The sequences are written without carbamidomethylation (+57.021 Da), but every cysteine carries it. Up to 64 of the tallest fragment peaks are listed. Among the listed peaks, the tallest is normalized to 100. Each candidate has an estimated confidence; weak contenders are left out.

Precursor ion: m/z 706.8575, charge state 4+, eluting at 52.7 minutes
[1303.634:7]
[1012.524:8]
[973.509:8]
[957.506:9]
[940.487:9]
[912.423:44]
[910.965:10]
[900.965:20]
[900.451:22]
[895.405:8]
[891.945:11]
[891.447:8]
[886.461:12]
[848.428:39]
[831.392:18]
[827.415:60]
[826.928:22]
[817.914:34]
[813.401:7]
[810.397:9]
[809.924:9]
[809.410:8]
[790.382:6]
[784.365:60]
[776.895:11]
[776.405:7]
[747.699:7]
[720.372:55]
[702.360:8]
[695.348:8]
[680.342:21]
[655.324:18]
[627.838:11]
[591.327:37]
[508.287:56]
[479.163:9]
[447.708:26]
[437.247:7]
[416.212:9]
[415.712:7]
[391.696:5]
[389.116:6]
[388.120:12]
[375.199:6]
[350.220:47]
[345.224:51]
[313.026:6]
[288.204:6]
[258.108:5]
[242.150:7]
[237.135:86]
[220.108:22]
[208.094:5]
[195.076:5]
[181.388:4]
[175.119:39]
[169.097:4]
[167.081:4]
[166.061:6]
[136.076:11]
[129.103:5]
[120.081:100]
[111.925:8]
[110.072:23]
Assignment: VHLSENFLASRPAETFLQEM[Oxidation]YGLR
Estimated confidence: 99%
Precursor mass error: -0.2 ppm | Intensity explained: 79% | Cleavages seen: 17 of 23 | Protein match: Trafficking kinesin-binding protein 2 (TRAK2, O60296) | Protein positions: 796-819 | Organism: Homo sapiens | Residues the ladder does not order: V1-H2, E5-N6, A9-R11, P12-E14
Marked peaks:
[1303.634:7] = unknown
[1012.524:8] = b18-17(2+)
[973.509:8] = unknown
[957.506:9] = unknown
[940.487:9] = b8
[912.423:44] = y7
[910.965:10] = unknown
[900.965:20] = unknown
[900.451:22] = b16(2+)
[895.405:8] = y7-17
[891.945:11] = b16-17(2+)
[891.447:8] = b16-18(2+)
[886.461:12] = unknown
[848.428:39] = y7-64
[831.392:18] = unknown
[827.415:60] = b7
[826.928:22] = b15(2+)
[817.914:34] = b15-18(2+)
[813.401:7] = unknown
[810.397:9] = unknown
[809.924:9] = unknown
[809.410:8] = b7-18
[790.382:6] = unknown
[784.365:60] = y6
[776.895:11] = unknown
[776.405:7] = b14(2+)
[747.699:7] = unknown
[720.372:55] = y6-64
[702.360:8] = prec-18(4+)
[695.348:8] = unknown
[680.342:21] = b6
[655.324:18] = y5
[627.838:11] = b11(2+)
[591.327:37] = y5-64
[508.287:56] = y4
[479.163:9] = unknown
[447.708:26] = y7-18(2+)
[437.247:7] = b4
[416.212:9] = unknown
[415.712:7] = unknown
[391.696:5] = unknown
[389.116:6] = unknown
[388.120:12] = unknown
[375.199:6] = unknown
[350.220:47] = b3
[345.224:51] = y3
[313.026:6] = unknown
[288.204:6] = y2
[258.108:5] = internal QE
[242.150:7] = internal LQ
[237.135:86] = b2
[220.108:22] = unknown
[208.094:5] = unknown
[195.076:5] = unknown
[181.388:4] = unknown
[175.119:39] = y1
[169.097:4] = internal PA
[167.081:4] = unknown
[166.061:6] = unknown
[136.076:11] = immonium Y
[129.103:5] = unknown
[120.081:100] = immonium F
[111.925:8] = unknown
[110.072:23] = immonium H

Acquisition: The sample is from Homo sapiens. Digest: trypsin. Fragmentation technique: HCD.